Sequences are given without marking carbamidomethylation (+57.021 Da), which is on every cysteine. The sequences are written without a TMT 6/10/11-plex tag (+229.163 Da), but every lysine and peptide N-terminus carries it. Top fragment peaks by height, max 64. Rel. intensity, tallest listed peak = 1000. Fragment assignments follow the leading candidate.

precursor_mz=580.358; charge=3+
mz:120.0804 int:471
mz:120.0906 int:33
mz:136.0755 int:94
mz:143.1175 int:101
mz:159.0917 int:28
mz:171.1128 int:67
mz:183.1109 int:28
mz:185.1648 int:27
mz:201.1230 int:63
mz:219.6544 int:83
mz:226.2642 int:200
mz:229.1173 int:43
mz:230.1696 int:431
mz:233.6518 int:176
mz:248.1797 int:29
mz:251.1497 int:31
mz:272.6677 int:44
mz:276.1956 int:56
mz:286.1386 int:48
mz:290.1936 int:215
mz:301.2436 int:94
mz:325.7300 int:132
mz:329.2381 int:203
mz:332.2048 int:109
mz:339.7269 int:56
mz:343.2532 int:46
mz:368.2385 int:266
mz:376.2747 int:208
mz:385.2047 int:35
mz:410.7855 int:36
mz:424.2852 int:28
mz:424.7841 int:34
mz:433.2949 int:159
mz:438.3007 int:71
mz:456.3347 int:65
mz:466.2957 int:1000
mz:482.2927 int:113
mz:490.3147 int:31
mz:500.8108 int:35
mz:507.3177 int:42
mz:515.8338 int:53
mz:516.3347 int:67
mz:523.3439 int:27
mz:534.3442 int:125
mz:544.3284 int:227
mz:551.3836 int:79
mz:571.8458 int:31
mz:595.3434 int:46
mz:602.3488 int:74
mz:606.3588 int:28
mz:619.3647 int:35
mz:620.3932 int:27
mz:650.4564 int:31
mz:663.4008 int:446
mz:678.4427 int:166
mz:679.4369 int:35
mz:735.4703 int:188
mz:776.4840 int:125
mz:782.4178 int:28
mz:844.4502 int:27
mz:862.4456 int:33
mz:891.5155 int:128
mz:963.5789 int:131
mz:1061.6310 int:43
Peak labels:
ion	m/z
b2	466.2957
imm. F	120.0804
y4	663.4008
cleaved tag	230.1696
b5^2	368.2385
b3^2	290.1936
y1	376.2747
b1	329.2381
b5	735.4703
b2^2	233.6518
b4	678.4427
y2	433.2949
b7	963.5789
y6	891.5155
y5	776.4840
b7^2	482.2927
y4^2	332.2048
int. GI-28	143.1175
a1	301.2436
a3	551.3836
a2	438.3007
int. GI	171.1128
y3	516.3347
int. ID-28	201.1230
b4^2	339.7269
int. GID	286.1386
int. ID	229.1173
int. VGID	385.2047
b6^2	424.7841
int. HL	251.1497
a4	650.4564
y9-18^2	571.8458
Best candidate: VHLVGIDIFT(-h2o)GK (confidence 65%)
Measured neutral mass: 1738.052 Da

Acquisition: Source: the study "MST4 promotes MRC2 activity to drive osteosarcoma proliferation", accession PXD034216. The sample comes from Homo sapiens. The peptides result from digestion with trypsin. Fragmentation was carried out by HCD, with Orbitrap Fusion as the instrument.